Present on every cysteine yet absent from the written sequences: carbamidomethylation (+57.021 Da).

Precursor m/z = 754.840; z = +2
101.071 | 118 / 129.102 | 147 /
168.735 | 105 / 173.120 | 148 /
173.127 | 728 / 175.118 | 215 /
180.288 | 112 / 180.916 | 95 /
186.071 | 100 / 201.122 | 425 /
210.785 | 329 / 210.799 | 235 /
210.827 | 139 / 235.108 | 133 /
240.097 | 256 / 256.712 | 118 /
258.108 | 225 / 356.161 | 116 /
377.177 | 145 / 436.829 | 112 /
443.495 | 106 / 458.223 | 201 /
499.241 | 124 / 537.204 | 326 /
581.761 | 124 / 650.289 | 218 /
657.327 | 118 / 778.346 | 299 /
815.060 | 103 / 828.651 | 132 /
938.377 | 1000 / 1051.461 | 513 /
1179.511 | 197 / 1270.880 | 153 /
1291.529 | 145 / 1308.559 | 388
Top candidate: TVEQICQLCSDR, 90%
Chemical formula: C59H101N19O23S2
Monoisotopic mass: 1507.6759 Da
Share of listed intensity explained: 66%
Backbone bonds with an ion: 9 of 11
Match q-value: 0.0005
Source protein: Uncharacterized protein LOC116306116 (LOC116306116, A0A6P8IXB5)
Position in protein: 149-160
Observed mass: 1507.665 Da
Peptide ends: one end was not made by the enzyme
Marked peaks:
m/z 175.118: y_1 +R
m/z 377.177: y_3 +SD
m/z 537.204: y_4 +C
m/z 650.289: y_5 +L
m/z 778.346: y_6 +Q
m/z 938.377: y_7 +C
m/z 1051.461: y_8 +I
m/z 1179.511: y_9 +Q
m/z 1308.559: y_10 +E
m/z 201.122: b_2 +TV
m/z 458.223: b_4 +EQ
m/z 1291.529: y_10-NH3
m/z 173.127: a_2
m/z 240.097: int EQ-H2O
m/z 258.108: int EQ
m/z 101.071: immonium Q

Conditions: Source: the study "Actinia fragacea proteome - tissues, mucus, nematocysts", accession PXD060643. Biological source: Actinia fragacea. The sample: extract: SDT buffer protein extract, trypsin digest. Enzymatic digestion was performed using trypsin. Tandem mass spectra were obtained on Q Exactive HF.